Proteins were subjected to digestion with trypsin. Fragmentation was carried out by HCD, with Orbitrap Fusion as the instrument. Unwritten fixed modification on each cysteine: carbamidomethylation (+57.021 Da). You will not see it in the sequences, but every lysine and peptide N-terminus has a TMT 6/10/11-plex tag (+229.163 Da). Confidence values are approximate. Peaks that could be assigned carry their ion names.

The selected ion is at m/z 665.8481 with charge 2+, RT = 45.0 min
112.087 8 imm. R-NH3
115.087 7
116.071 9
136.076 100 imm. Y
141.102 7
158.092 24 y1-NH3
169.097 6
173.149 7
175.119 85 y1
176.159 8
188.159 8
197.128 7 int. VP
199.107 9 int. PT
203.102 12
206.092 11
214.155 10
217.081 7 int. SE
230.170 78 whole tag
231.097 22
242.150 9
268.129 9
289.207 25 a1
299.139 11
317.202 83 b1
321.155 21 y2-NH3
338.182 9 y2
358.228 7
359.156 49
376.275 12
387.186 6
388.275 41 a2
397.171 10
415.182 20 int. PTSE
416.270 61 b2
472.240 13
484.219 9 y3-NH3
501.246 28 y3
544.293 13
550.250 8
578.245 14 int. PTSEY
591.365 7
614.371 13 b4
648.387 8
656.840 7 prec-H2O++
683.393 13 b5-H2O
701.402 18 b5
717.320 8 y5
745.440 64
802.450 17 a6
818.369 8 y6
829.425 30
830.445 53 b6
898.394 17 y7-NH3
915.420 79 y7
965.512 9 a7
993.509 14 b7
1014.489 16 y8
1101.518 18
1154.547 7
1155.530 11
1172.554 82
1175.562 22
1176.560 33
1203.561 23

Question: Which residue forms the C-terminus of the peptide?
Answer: R, that is, arginine.

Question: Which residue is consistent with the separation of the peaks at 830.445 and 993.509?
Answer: The step is 163.064; tyrosine (Y) has residue mass 163.063 and matches it.

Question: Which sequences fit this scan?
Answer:
#1 SVPTSEYYR - firm

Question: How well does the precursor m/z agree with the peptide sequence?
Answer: The calculated m/z comes out at 665.8457, for an error of +3.7 ppm.

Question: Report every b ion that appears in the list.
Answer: b1, b2, b4, b5, b6 and b7.

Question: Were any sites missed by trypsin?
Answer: None were missed.